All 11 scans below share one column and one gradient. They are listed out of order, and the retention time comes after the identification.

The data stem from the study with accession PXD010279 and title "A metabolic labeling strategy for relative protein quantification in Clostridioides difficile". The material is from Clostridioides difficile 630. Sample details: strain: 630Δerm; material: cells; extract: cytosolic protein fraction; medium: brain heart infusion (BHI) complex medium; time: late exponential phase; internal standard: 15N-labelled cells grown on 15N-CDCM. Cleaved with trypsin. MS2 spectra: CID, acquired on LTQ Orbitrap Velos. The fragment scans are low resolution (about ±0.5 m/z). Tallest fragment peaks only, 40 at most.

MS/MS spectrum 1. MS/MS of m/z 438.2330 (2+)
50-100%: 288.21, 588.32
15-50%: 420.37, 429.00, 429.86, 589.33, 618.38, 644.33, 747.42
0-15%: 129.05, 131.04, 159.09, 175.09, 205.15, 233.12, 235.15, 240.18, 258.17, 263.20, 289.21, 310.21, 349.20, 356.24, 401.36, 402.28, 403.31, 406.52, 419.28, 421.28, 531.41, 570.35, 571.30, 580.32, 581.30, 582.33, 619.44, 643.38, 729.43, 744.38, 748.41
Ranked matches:
- KESGADLR 0.99
Explained peaks: 175.09 -> y1, 240.18 -> b2-H2O, 258.17 -> b2, 288.21 -> y2, 402.28 -> b4, 403.31 -> y3, 531.41 -> y5, 570.35 -> b6-H2O, 571.30 -> b6-NH3, 588.32 -> b6, 589.33 -> b6 isotope, 618.38 -> y6, 619.44 -> y6 isotope, 729.43 -> y7-H2O, 747.42 -> y7, 748.41 -> y7 isotope
RT: 11.7 min

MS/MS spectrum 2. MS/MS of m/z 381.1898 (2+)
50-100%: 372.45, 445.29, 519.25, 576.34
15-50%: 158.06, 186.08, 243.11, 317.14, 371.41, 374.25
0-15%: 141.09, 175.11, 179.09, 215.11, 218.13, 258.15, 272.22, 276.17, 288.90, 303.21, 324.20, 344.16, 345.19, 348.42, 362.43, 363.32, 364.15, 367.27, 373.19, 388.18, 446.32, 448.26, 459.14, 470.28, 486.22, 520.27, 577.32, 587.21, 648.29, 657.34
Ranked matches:
- NAMAAQR 0.99
Explained peaks: 158.06 -> a2 or y1-NH3, 175.11 -> y1, 186.08 -> b2, 288.90 -> y5^2+, 303.21 -> y2, 317.14 -> b3, 324.20 -> y6^2+, 372.45 -> precursor-H2O^2+, 374.25 -> y3, 388.18 -> b4, 445.29 -> y4, 446.32 -> y4 isotope, 459.14 -> b5, 576.34 -> y5, 577.32 -> y5 isotope, 587.21 -> b6
RT: 11.1 min

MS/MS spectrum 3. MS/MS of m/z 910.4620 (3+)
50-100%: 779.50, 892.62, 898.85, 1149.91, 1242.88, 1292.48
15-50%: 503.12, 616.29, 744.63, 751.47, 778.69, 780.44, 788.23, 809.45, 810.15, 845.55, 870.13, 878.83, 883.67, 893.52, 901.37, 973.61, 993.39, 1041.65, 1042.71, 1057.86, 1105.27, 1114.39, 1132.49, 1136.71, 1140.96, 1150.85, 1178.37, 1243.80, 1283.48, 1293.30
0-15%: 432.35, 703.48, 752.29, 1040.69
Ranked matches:
- SGVSGIDKITNFDASTYQTQIAGEVK 0.99
Explained peaks: 432.35 -> y4, 503.12 -> y5, 616.29 -> b7 or y6, 703.48 -> b14^2+, 744.63 -> y7 or b8, 845.55 -> y8, 870.13 -> b17-H2O^2+, 878.83 -> b17^2+, 973.61 -> y9, 993.39 -> b19^2+ or y18^2+, 1057.86 -> y19^2+ or b20^2+, 1105.27 -> b21-H2O^2+, 1114.39 -> b21^2+, 1136.71 -> y10, 1149.91 -> b22^2+, 1178.37 -> b23^2+, 1242.88 -> b24^2+, 1283.48 -> b25-H2O^2+, 1292.48 -> b25^2+
RT: 66.9 min

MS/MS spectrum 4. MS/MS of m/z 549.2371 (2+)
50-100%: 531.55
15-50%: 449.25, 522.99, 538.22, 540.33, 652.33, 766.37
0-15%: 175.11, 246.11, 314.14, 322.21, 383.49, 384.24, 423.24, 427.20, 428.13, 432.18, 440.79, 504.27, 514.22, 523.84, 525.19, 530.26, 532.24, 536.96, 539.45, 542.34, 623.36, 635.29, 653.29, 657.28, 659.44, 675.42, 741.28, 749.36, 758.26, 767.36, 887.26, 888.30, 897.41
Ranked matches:
- EAMNNDTFR 0.99
Explained peaks: 175.11 -> y1, 314.14 -> b3-H2O, 322.21 -> y2, 423.24 -> y3, 428.13 -> b4-H2O, 449.25 -> y7^2+, 532.24 -> a5, 538.22 -> y4, 540.33 -> precursor-H2O^2+, 542.34 -> b5-H2O, 635.29 -> y5-NH3, 652.33 -> y5, 653.29 -> y5 isotope, 657.28 -> b6-H2O, 749.36 -> y6-NH3, 758.26 -> b7-H2O, 766.37 -> y6, 767.36 -> y6 isotope, 897.41 -> y7
RT: 27.6 min

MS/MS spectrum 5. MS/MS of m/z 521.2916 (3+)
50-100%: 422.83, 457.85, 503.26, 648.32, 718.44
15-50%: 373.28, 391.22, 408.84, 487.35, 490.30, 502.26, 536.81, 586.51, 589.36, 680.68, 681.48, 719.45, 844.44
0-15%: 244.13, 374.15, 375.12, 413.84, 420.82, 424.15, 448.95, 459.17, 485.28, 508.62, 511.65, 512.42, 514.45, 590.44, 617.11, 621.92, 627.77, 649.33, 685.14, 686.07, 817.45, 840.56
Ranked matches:
- LKGEGYPVEVVFPK 0.99
Explained peaks: 244.13 -> y2, 373.28 -> b7^2+, 391.22 -> y3, 413.84 -> b8-H2O^2+, 422.83 -> b8^2+, 448.95 -> y8-H2O^2+, 457.85 -> y8^2+, 485.28 -> b5, 487.35 -> b9^2+, 490.30 -> y4, 536.81 -> b10^2+, 586.51 -> b11^2+, 589.36 -> y5, 590.44 -> y5 isotope, 648.32 -> b6, 649.33 -> b6 isotope, 718.44 -> y6, 719.45 -> y6 isotope, 817.45 -> y7, 844.44 -> b8
RT: 66.0 min

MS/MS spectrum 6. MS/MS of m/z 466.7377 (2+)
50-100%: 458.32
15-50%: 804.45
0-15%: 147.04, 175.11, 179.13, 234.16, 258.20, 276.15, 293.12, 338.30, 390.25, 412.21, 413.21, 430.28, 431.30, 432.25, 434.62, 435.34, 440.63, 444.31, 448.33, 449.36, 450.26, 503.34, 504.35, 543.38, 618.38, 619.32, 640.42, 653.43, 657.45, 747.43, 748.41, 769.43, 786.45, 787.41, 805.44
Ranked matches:
- KGEDINEK 0.99
Explained peaks: 390.25 -> y3, 412.21 -> b4-H2O, 413.21 -> b4-NH3, 430.28 -> b4, 431.30 -> b4 isotope, 503.34 -> y4, 504.35 -> y4 isotope, 543.38 -> b5, 618.38 -> y5, 619.32 -> y5 isotope, 657.45 -> b6, 747.43 -> y6, 748.41 -> y6 isotope, 769.43 -> b7-NH3, 786.45 -> b7, 804.45 -> y7, 805.44 -> y7 isotope
RT: 10.1 min

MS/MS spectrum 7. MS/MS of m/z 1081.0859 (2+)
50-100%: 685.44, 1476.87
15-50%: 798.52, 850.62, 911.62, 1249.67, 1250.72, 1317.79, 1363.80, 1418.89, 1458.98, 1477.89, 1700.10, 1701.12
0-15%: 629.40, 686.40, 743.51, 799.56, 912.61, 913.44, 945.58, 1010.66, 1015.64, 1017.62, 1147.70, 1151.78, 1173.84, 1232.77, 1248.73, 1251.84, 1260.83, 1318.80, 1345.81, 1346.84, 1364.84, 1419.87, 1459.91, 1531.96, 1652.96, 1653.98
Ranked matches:
- SFNIPALTGSYVIIPNEGIR 0.99
Explained peaks: 685.44 -> y6, 686.40 -> y6 isotope, 743.51 -> b7, 798.52 -> y7, 799.56 -> y7 isotope, 850.62 -> y16^2+, 911.62 -> y8, 912.61 -> y8 isotope, 1010.66 -> y9, 1151.78 -> b11, 1173.84 -> y10, 1232.77 -> b12-H2O, 1250.72 -> b12, 1251.84 -> b12 isotope, 1260.83 -> y11, 1317.79 -> y12, 1318.80 -> y12 isotope, 1345.81 -> b13-H2O, 1363.80 -> b13, 1364.84 -> b13 isotope, 1418.89 -> y13, 1419.87 -> y13 isotope, 1458.98 -> b14-H2O, 1459.91 -> b14-H2O isotope, 1476.87 -> b14, 1477.89 -> b14 isotope, 1531.96 -> y14, 1700.10 -> y16, 1701.12 -> y16 isotope
RT: 76.0 min

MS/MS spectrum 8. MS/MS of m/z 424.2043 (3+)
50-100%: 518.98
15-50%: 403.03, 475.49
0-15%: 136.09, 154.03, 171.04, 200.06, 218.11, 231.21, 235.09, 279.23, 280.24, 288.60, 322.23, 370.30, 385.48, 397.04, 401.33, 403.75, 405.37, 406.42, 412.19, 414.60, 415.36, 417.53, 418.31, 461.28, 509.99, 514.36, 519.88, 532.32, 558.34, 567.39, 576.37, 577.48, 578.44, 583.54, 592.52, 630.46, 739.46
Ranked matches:
- SM(ox)SPLYDDAKK 0.99
Explained peaks: 136.09 -> immonium Y, 231.21 -> y4^2+, 235.09 -> b2, 322.23 -> b3, 370.30 -> y6^2+, 397.04 -> b7-H2O^2+, 461.28 -> y4, 475.49 -> y8^2+, 509.99 -> y9-H2O^2+, 518.98 -> y9^2+, 532.32 -> b5, 576.37 -> y5, 577.48 -> y5 isotope, 592.52 -> y10^2+, 739.46 -> y6
RT: 23.2 min

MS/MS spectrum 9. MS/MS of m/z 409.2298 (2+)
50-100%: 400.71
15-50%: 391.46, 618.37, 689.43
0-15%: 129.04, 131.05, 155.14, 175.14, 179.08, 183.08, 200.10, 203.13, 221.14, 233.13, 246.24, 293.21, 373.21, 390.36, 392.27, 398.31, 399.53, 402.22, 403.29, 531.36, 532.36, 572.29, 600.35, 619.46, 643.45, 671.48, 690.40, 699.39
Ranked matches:
- KASEGVAR 0.99
Explained peaks: 175.14 -> y1, 183.08 -> b2-NH3, 200.10 -> b2, 246.24 -> y2, 400.71 -> precursor-H2O^2+, 402.22 -> y4, 403.29 -> y4 isotope, 531.36 -> y5, 532.36 -> y5 isotope, 618.37 -> y6, 619.46 -> y6 isotope, 689.43 -> y7, 690.40 -> y7 isotope
RT: 5.5 min

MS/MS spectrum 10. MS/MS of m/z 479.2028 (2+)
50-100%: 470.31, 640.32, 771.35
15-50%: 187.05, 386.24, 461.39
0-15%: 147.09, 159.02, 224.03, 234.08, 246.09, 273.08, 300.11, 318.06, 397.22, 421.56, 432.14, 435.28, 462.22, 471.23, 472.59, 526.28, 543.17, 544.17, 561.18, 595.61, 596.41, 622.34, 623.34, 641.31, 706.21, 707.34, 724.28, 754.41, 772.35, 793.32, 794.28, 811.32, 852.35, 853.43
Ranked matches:
- DAMNEYSK 0.99
Explained peaks: 147.09 -> y1, 159.02 -> a2, 187.05 -> b2, 234.08 -> y2, 300.11 -> b3-H2O, 318.06 -> b3, 386.24 -> y6^2+, 397.22 -> y3, 432.14 -> b4, 470.31 -> precursor-H2O^2+, 526.28 -> y4, 543.17 -> b5-H2O, 544.17 -> b5-NH3, 561.18 -> b5, 622.34 -> y5-H2O, 623.34 -> y5-NH3, 640.32 -> y5, 641.31 -> y5 isotope, 706.21 -> b6-H2O, 707.34 -> b6-NH3, 724.28 -> b6, 754.41 -> y6-NH3, 771.35 -> y6, 772.35 -> y6 isotope, 793.32 -> b7-H2O, 794.28 -> b7-NH3, 811.32 -> b7
RT: 23.3 min

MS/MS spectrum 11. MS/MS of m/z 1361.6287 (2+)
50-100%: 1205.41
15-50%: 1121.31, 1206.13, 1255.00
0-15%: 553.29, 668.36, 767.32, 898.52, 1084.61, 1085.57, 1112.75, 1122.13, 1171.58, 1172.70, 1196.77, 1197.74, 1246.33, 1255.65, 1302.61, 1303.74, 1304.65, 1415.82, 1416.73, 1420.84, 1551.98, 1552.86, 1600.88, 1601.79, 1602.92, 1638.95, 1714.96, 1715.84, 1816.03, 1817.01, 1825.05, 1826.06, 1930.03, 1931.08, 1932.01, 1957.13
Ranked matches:
- VDVPAPDVNTNGQIMSWMVDEYNK 0.99
Explained peaks: 553.29 -> y4, 668.36 -> y5, 767.32 -> y6, 898.52 -> y7, 1084.61 -> y8, 1085.57 -> y8 isotope, 1121.31 -> y19^2+, 1171.58 -> y9, 1172.70 -> y9 isotope, 1205.41 -> y21^2+, 1255.00 -> y22^2+, 1302.61 -> y10, 1303.74 -> y10 isotope, 1415.82 -> y11, 1416.73 -> y11 isotope, 1420.84 -> b14, 1551.98 -> b15, 1552.86 -> b15 isotope, 1600.88 -> y13, 1601.79 -> y13 isotope, 1638.95 -> b16, 1714.96 -> y14, 1715.84 -> y14 isotope, 1816.03 -> y15, 1817.01 -> y15 isotope, 1825.05 -> b17, 1826.06 -> b17 isotope, 1930.03 -> y16, 1931.08 -> y16 isotope
RT: 75.9 min